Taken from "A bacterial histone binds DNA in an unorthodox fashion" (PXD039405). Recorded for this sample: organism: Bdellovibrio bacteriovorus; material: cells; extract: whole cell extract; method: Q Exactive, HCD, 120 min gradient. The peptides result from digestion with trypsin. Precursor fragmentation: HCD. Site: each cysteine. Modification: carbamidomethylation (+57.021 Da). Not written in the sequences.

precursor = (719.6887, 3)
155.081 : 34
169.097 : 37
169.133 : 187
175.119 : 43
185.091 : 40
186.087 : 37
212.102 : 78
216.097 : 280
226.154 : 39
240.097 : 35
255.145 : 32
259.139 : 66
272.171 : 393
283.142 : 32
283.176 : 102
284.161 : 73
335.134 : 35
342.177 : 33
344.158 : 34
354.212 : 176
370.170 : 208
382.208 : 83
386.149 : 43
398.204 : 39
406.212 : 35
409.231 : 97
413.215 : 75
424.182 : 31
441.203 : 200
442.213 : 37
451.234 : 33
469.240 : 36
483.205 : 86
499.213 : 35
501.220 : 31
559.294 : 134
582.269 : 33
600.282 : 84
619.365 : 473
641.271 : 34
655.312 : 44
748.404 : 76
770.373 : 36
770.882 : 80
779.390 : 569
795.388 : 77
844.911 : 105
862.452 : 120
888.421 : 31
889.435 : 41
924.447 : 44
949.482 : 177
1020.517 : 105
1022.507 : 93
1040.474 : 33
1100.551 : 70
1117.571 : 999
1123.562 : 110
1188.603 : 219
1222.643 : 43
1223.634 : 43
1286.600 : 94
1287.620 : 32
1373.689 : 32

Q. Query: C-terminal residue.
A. Arginine, symbol R.

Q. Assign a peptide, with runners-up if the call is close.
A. AGGPVSMPSGQAPASNEPLHPR
Confidence: 0.99
Other contenders: none found

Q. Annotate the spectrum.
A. {"1117.571": "y10+", "779.390": "y15++", "619.365": "y5+", "272.171": "y2+", "1188.603": "y11+", "370.170": "internal PSGQ", "949.482": "y8+", "354.212": "a5+", "559.294": "y10++", "862.452": "y7+", "844.911": "y16++", "1020.517": "y9+", "409.231": "y3+", "600.282": "b7+", "382.208": "b5+", "770.882": "y15-NH3++", "212.102": "internal GGP", "748.404": "y6+", "284.161": "internal PVS", "1100.551": "y10-NH3+", "175.119": "y1+", "185.091": "internal PS", "186.087": "b3+", "169.097": "internal AP", "469.240": "b6+", "499.213": "internal PASNE", "344.158": "internal SGQA", "155.081": "internal GP", "582.269": "b7-H2O+", "1040.474": "b12+", "451.234": "b6-H2O+", "255.145": "y2-NH3+", "1373.689": "y13+", "283.142": "b4+", "888.421": "y17++"}

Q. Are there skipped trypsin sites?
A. Count: 0.

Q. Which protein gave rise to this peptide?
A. Lipoprotein (Bd1804, Q6MM41, Bdellovibrio bacteriovorus), residues 277 to 298.

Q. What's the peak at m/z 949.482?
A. m/z 949.482 represents y8+, namely the last 8 residues (SNEPLHPR), charge 1+.

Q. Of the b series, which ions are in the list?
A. b3, b4, b5, b6, b7 and b12.